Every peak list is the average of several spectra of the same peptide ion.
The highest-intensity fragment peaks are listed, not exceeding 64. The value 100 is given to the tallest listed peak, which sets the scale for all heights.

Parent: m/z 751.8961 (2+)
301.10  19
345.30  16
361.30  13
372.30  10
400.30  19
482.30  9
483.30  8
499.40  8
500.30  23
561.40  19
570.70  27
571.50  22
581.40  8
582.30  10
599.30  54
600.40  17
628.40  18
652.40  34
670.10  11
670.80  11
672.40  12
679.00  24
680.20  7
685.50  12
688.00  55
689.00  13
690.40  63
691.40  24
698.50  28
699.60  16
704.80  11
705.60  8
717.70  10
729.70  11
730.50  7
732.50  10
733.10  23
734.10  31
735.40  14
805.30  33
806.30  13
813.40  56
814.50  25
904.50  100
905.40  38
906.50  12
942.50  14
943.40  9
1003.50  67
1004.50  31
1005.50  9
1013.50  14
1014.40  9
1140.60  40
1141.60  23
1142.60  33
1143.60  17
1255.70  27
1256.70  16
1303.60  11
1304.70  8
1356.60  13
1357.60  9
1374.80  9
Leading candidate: KAYHVVDEAELTK
Estimated confidence: 99%
Molecular formula: C67H107N17O22; Calculated monoisotopic mass: 1501.7777 Da; Matched intensity: 76%; Bonds covered: 11 of 12; Protein: Uncharacterized tRNA/rRNA methyltransferase YfiF (yfiF, P0AGJ5); Residues: 152-164; Species: Escherichia coli; Order not fixed by the main ion series: T12-K13
Assigned peaks: y8 = 904.50; y9 = 1003.50; y6 = 690.40; b7 = 813.40; y12(2+) = 688.00; b5 = 599.30; y10 = 1140.60; y8 iso1 = 905.40; y11(2+) = 652.40; b10 = 1142.60; y7 = 805.30; y9 iso1 = 1004.50; b6 = 698.50; b11 = 1255.70; b7 iso1 = 814.50; b12(2+) or y12-18(2+) = 679.00; y6 iso1 = 691.40; y10 iso1 = 1141.60; b4 = 500.30; y5 = 561.40; b11(2+) = 628.40; b5 iso1 = 600.40; b10 iso1 = 1143.60; b6 iso1 = 699.60; b11 iso1 = 1256.70; b3-18 = 345.30; b8 = 942.50; b9 = 1013.50; y7 iso1 = 806.30; y3 = 361.30; y6-18 = 672.40; y11 = 1303.60; b5-17 = 582.30; b4-18 = 482.30; y12 = 1374.80; b9 iso1 = 1014.40; b8 iso1 = 943.40; b5-18 = 581.40; y11 iso1 = 1304.70

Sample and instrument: Sample from Escherichia coli. Fragmentation was carried out by CID. Fragment m/z values are accurate only to about 0.5.